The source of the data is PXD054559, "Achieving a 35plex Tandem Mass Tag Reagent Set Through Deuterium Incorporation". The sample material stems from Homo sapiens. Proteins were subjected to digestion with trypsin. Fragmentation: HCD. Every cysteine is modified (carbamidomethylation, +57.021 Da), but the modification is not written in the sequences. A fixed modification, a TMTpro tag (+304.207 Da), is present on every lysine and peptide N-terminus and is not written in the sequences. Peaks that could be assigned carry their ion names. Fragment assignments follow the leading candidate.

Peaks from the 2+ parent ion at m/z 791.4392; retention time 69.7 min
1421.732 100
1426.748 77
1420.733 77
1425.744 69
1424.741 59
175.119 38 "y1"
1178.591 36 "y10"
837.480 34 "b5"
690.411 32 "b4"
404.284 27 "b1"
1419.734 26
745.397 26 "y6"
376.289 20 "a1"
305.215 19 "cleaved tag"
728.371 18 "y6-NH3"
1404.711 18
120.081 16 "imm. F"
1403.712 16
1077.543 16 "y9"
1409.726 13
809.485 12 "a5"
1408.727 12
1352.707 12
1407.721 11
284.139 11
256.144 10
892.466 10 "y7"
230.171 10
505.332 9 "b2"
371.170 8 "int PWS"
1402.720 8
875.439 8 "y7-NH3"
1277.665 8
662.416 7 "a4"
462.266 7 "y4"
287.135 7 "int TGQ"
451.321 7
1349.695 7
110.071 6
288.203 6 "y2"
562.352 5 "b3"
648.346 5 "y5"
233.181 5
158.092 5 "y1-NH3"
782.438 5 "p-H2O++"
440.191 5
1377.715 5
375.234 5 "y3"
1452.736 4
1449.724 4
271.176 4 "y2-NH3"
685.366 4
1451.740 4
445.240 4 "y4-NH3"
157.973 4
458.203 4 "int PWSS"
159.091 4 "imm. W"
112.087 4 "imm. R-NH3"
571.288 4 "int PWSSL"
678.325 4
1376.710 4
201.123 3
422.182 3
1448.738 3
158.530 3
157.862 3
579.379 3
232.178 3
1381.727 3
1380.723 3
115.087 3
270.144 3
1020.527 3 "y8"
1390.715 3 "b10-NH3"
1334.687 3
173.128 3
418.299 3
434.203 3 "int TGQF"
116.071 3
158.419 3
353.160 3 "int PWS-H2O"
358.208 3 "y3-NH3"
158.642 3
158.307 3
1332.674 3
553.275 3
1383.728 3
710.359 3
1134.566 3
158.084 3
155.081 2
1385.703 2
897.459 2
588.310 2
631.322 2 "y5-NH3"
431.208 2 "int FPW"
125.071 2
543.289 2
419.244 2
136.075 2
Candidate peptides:
  VTGQFPWSSLR [99%]
PTMs: only the fixed ones | Precursor mass error: +0.2 ppm | Matched intensity: 38% | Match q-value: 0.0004 | Protein: Sorting and assembly machinery component 50 homolog (SAMM50, Q9Y512) | Protein positions: 195-205 | Species: Homo sapiens | Measured neutral mass: 1580.864 Da